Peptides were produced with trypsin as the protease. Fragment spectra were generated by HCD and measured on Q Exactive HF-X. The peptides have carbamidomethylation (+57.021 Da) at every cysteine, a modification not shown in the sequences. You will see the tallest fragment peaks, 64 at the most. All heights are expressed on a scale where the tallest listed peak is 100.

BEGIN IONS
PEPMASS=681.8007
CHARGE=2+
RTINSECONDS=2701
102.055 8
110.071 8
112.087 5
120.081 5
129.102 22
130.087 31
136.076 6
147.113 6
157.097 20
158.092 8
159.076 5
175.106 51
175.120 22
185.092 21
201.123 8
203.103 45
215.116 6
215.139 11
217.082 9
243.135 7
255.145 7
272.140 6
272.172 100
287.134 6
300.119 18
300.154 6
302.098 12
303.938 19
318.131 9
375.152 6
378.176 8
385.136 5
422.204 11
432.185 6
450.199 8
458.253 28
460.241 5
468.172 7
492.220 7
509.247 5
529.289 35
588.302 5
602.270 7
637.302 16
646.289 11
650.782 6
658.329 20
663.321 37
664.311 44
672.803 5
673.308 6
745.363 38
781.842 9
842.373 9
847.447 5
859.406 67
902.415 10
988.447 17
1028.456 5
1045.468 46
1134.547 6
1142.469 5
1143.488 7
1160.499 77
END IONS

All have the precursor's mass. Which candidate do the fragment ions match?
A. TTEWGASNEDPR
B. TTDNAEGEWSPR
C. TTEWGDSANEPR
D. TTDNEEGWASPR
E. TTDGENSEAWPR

E = TTDGENSEAWPR. b and y ion matches: 5 for A, 6 for B, 4 for C, 6 for D and 13 for E.

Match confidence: 99%
Peaks accounted for: 102.055 imm(E) | 112.087 imm(R-NH3) | 158.092 y1-NH3 | 175.106 a2 | 175.120 y1 | 185.092 b2-H2O | 203.103 b2 | 217.082 internal-TD | 255.145 y2-NH3 | 272.172 y2 | 300.119 b3-H2O | 302.098 internal-DGE | 318.131 b3 | 375.152 b4 | 458.253 y3 | 529.289 y4 | 658.329 y5 | 745.363 y6 | 842.373 y7-NH3 | 859.406 y7 | 988.447 y8 | 1045.468 y9 | 1160.499 y10